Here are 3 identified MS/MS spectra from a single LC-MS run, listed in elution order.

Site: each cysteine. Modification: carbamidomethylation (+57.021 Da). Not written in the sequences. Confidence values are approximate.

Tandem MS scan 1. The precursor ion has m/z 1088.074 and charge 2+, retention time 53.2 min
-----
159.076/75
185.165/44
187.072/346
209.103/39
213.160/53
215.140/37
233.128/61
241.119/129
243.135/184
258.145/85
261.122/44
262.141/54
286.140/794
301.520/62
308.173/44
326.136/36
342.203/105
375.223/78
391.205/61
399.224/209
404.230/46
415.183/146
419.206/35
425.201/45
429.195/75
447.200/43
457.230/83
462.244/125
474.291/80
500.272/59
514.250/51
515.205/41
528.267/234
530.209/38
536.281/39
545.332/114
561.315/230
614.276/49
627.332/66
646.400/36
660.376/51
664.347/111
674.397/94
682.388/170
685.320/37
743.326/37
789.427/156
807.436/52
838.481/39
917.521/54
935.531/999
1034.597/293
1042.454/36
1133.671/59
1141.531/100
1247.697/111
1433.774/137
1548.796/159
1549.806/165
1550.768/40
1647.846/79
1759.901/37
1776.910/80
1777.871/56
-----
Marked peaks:
* 262.141 = y2 +DK
* 375.223 = y3 +L
* 474.291 = y4 +V
* 545.332 = y5 +A
* 682.388 = y6 +H
* 187.072 = b2 +DA
* 286.140 = b3 +V
* 514.250 = b5 +VE
* 159.076 = a2
* 258.145 = a3
* 308.173 = internal AVH
* 399.224 = internal AVVE
Interpretation: DAVVEVDGENVVPAVHAVLDK [highly likely]
Mods: none
Elemental formula: C95H155N25O33
Bond coverage: 8 of 20
Observed mass: 2174.133 Da

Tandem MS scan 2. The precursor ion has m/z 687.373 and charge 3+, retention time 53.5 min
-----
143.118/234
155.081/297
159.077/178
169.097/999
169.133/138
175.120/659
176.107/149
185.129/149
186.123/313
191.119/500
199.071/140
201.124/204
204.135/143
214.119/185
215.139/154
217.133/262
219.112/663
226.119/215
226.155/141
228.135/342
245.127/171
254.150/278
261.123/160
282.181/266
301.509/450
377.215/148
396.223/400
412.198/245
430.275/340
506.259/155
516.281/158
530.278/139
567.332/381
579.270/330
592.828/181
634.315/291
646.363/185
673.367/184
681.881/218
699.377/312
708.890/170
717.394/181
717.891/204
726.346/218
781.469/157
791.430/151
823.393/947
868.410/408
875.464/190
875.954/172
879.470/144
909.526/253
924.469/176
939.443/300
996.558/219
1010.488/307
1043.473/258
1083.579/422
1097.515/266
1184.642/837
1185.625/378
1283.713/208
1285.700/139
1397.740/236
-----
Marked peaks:
* 175.120 = y1 +R
* 430.275 = y4 +AAL
* 567.332 = y5 +H
* 781.469 = y7 +TL
* 909.526 = y8 +Q
* 996.558 = y9 +S
* 1083.579 = y10 +S
* 1184.642 = y11 +T
* 592.828 = y11²⁺
* 1283.713 = y12 +V
* 1397.740 = y13 +N
* 699.377 = y13²⁺
* 791.430 = y15²⁺ +AI
* 219.112 = b2 +FA
* 191.119 = a2
* 282.181 = internal PAI
* 396.223 = internal PAIN
Interpretation: FAYPAINVTSSQTLHAALR [almost certain]
Mods: none
Elemental formula: C93H146N26O27
Bond coverage: 12 of 18
Protein match: Fructose-bisphosphate aldolase (fbaA, A0ABY6I8X1)
Observed mass: 2059.097 Da

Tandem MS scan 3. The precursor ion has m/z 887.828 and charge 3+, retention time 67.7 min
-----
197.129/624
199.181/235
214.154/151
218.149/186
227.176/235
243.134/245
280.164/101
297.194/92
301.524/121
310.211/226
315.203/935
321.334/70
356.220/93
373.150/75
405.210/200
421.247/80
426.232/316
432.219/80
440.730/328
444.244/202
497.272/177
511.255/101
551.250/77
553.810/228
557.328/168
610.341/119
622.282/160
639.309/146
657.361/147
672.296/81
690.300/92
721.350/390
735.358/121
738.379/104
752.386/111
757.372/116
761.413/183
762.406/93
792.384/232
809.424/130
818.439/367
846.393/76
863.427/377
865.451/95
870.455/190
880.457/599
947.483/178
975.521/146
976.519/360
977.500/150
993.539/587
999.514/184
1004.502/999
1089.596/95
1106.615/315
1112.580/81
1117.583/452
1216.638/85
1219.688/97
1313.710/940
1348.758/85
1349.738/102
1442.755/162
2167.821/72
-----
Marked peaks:
* 218.149 = y2 +AK
* 315.203 = y3 +P
* 444.244 = y4 +E
* 557.328 = y5 +I
* 761.413 = y7 +GF
* 818.439 = y8 +G
* 947.483 = y9 +E
* 1004.502 = y10 +G
* 1117.583 = y11 +L
* 1216.638 = y12 +V
* 1313.710 = y13 +P
* 657.361 = y13²⁺
* 1442.755 = y14 +E
* 639.309 = b6
* 738.379 = b7 +V
* 809.424 = b8 +A
* 880.457 = b9 +A
* 993.539 = b10 +I
* 1106.615 = b11 +I
* 1219.688 = b12 +I
* 1348.758 = b13 +E
* 297.194 = y3-H2O
* 426.232 = y4-H2O
* 622.282 = b6-NH3
* 721.350 = b7-NH3
* 792.384 = b8-NH3
* 863.427 = b9-NH3
* 975.521 = b10-H2O
* 976.519 = b10-NH3
* 1089.596 = b11-NH3
* 214.154 = a2
* 197.129 = internal PV
* 199.181 = internal II-CO
* 227.176 = internal II
* 243.134 = internal IE
* 310.211 = internal PVL
* 356.220 = internal IIE
* 511.255 = internal PENVA
Interpretation: QIGPENVAAIIIEPVLGEGGFIEPAK [almost certain]
Mods: none
Elemental formula: C122H197N29O37
Bond coverage: 18 of 25
Observed mass: 2660.462 Da

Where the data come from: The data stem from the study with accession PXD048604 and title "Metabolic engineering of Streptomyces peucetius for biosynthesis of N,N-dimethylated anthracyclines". The analysed material came from Streptomyces peucetius subsp. caesius. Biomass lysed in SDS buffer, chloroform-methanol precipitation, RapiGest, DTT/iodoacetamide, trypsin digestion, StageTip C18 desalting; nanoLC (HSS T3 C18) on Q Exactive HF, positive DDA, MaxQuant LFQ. The protease here was trypsin. Measured on Q Exactive HF (HCD).